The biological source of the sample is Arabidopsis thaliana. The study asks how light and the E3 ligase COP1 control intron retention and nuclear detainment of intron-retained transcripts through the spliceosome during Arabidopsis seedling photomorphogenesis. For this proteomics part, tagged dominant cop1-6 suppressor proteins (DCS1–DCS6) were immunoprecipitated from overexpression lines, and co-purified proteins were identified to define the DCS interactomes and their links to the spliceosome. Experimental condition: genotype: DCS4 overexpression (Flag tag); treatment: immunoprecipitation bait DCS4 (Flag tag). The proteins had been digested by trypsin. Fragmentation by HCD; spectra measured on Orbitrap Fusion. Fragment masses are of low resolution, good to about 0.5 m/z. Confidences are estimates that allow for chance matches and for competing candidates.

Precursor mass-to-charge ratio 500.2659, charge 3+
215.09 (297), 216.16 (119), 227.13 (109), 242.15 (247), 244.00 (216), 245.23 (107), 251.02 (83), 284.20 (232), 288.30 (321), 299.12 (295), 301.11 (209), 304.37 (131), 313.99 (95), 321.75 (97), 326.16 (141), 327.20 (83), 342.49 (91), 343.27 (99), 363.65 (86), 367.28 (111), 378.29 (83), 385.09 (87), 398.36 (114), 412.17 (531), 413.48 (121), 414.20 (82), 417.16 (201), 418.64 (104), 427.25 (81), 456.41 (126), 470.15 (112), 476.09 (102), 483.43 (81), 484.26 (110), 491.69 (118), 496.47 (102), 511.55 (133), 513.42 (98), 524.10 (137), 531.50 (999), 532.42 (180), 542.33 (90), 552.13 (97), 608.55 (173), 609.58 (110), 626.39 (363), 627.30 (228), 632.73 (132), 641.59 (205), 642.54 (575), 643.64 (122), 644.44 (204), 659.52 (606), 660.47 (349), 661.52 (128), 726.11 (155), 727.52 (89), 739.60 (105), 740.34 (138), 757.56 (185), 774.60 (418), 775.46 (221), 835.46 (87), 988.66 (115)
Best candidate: IGIQVDVDQNEIR 99%
Modified residues: none | Theoretical neutral mass: 1497.7787 Da | Intensity explained: 39% | Cleavages seen: 9 of 12 | Measured neutral mass: 1497.776 Da
Annotated peaks:
b3	284.20
y2	288.30
b6^2	313.99
b4	412.17
y3	417.16
b5	511.55
y4	531.50
y4 isotope	532.42
y10^2	608.55
b6	626.39
y5	659.52
y6	774.60
y6 isotope	775.46
y8	988.66